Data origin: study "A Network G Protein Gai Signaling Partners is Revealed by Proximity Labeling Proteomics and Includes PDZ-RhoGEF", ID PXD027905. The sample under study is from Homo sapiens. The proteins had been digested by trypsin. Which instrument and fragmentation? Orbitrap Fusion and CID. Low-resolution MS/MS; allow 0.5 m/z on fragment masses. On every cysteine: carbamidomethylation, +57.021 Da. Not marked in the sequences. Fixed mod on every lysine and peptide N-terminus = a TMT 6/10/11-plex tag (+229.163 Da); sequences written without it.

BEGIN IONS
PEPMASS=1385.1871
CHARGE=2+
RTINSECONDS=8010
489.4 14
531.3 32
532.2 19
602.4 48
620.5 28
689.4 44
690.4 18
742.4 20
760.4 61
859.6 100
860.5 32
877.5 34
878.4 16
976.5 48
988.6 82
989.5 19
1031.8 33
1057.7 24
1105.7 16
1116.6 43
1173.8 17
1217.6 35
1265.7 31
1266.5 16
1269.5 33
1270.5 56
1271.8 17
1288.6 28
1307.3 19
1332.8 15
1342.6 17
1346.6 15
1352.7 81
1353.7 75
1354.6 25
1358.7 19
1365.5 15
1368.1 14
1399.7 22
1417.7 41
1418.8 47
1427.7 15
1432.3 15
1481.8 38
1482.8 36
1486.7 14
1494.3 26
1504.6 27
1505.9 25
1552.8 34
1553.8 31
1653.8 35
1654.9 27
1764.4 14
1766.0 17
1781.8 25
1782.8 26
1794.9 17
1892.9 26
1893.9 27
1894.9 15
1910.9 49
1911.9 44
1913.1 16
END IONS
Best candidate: ATEASAVEQTAESCEVQEMLK, probability 0.99
Calculated monoisotopic mass: 2768.3614 Da | Error: -0.6 ppm | Intensity explained: 70% | Bond coverage: 16 of 20 | Source protein: Cytospin-B (SPECC1, Q5M775) | Observed mass: 2768.360 Da
Assignments: 489.4 is y2 +LK, 620.5 is y3 +M, 877.5 is y5 +QE, 976.5 is y6 +V, 1105.7 is y7 +E, 1265.7 is y8 +C, 1352.7 is y9 +S, 1481.8 is y10 +E, 1552.8 is y11 +A, 1653.8 is y12 +T, 1781.8 is y13 +Q, 1910.9 is y14 +E, 531.3 is b3 +ATE, 602.4 is b4 +A, 689.4 is b5 +S, 760.4 is b6 +A, 859.6 is b7 +V, 988.6 is b8 +E, 1116.6 is b9 +Q, 1217.6 is b10 +T, 1288.6 is b11 +A, 1417.7 is b12 +E, 1504.6 is b13 +S, 1892.9 is b16 +CEV, 742.4 is b6-H2O, 1399.7 is b12-H2O, 690.4 is b5 iso1, 860.5 is b7 iso1, 878.4 is y5 iso1, 989.5 is b8 iso1, 1266.5 is y8 iso1, 1353.7 is y9 iso1, 1482.8 is y10 iso1, 1553.8 is y11 iso1, 1654.9 is y12 iso1, 1782.8 is y13 iso1, 1911.9 is y14 iso1